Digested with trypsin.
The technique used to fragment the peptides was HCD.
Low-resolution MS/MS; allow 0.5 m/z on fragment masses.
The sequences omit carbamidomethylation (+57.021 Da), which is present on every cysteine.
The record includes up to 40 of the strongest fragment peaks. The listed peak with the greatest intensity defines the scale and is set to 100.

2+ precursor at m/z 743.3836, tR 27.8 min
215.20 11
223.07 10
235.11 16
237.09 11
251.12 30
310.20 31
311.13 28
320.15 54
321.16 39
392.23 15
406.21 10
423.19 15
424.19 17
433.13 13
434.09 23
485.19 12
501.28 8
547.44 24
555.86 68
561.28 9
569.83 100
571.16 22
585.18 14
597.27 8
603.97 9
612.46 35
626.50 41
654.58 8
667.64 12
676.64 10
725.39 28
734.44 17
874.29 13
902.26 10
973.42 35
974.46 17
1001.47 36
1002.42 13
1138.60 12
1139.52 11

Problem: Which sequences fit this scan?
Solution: {"KWNRPGYVHLTD": "99%"}

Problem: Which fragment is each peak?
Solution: b9++ (569.83) | b10++ (626.50) | b8 (1001.47) | precursor-H2O++ (734.44) | y2 (235.11) | b4 (585.18) | b8 iso1 (1002.42) | b9 (1138.60) | y4 (485.19) | b7 (902.26) | b8++ (501.28)

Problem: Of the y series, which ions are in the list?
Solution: y2 and y4.

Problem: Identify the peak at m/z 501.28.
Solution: m/z 501.28 is labelled b8++, which refers to the first 8 residues (KWNRPGYV), charge 2+.

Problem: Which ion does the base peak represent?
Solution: The peak at m/z 569.83 comes from b9++, that is, the first 9 residues (KWNRPGYVH), charge 2+.